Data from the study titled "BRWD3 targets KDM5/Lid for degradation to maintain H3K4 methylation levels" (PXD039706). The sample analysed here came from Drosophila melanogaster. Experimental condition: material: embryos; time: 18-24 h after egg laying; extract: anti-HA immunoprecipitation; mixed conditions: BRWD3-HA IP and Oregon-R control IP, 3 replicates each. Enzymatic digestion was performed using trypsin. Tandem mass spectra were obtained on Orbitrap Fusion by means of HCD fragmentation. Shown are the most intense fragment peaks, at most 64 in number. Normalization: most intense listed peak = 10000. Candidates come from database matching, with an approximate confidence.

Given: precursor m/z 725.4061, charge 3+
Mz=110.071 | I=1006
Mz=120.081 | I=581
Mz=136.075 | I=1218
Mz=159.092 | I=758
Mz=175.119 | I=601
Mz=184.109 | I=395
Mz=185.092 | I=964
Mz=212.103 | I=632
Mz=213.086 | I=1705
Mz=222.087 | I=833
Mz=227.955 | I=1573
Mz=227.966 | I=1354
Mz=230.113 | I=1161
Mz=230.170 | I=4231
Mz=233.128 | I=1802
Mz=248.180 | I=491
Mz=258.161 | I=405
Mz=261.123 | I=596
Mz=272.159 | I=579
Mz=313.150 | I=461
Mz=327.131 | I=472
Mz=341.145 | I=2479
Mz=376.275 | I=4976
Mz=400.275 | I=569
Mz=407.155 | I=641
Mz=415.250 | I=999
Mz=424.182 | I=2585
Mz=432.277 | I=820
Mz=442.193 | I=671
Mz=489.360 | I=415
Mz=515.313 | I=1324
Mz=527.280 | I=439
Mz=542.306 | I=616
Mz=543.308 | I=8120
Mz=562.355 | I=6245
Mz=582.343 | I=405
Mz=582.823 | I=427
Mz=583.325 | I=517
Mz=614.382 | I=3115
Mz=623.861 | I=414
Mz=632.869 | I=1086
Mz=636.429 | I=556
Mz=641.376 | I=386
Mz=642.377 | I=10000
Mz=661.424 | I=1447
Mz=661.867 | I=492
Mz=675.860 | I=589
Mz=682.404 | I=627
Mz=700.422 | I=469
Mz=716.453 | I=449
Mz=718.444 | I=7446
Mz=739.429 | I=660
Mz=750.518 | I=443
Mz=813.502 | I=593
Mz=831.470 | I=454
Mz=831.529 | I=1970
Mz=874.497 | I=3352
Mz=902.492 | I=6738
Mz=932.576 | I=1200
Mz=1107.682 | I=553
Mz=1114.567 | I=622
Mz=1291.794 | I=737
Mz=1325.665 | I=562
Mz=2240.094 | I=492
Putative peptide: (+229.16)-GQQVPYPDQTIGVWK(+229.16)
Certainty: almost certain
Lower-ranked matches: n/a
Bonds covered: 12 of 14 | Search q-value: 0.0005 | Protein match: Hsc70Cb, isoform G (Hsp110, M9MSL3) | Observed mass: 2173.196 Da | Termini: one end was not made by the enzyme | Residues whose order the peaks leave open: G1-Q2, P7-D8
Peak assignments: {"b(4)": 642.377, "b(3)": 543.308, "y(4)": 718.444, "b(6)": 902.492, "y(2)": 562.355, "y(1)": 376.275, "tag ion": 230.170, "a(6)": 874.497, "a(4)": 614.382, "int(PDQ)": 341.145, "y(5)": 831.529, "int(PY-28)": 233.128, "int(PD)": 213.086, "y(3)": 661.424, "a(3)": 515.313, "immonium Y": 136.075, "y(6)": 932.576, "int(QT)": 230.113, "b(2)": 415.250, "int(PD-28)": 185.092, "immonium W": 159.092, "int(PDQT)": 442.193, "b(5)": 739.429, "int(QT-18)": 212.103, "b(8)": 1114.567, "int(PY)": 261.123, "int(TIG)": 272.159, "b(10)-18": 1325.665}